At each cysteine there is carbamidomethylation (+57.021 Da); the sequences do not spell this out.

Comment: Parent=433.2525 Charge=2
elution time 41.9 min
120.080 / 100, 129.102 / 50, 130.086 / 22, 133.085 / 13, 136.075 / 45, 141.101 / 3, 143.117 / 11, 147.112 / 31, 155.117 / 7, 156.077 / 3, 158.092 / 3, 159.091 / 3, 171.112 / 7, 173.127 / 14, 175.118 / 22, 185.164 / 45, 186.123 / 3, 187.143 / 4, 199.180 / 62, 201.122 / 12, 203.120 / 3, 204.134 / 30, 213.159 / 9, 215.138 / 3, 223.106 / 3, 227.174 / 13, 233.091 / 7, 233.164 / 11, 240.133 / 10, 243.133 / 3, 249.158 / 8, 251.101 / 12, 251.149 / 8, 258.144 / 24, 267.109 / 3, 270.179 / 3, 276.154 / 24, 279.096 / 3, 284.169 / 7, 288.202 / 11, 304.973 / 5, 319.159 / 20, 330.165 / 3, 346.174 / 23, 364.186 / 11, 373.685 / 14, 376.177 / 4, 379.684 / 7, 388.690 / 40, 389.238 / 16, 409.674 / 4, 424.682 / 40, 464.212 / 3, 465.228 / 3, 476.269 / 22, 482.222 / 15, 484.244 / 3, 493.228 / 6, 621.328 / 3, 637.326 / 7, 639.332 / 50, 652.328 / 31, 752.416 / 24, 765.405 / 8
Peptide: ILYSLEK (prob. 0.98)
Modifications: none | Molecular formula: C41H68N8O12 | Order not fixed by the main ion series: none
Matched peaks:
199.180: a2
129.102: y1-H2O
639.332: y5
136.075: immonium Y
147.112: y1
752.416: y6
258.144: y2-H2O
276.154: y2
346.174: internal LYS-H2O
476.269: y4
130.086: y1-NH3
389.238: y3
227.174: b2
364.186: internal LYS
493.228: internal YSLE
330.165: internal SLE

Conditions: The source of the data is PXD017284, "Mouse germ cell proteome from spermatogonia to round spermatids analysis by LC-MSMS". Taxon: Mus musculus. Recorded for this sample: material: male germ cells; fraction: fraction 3. Cleavage enzyme: trypsin. Instrument and fragmentation method: Q Exactive HF, HCD.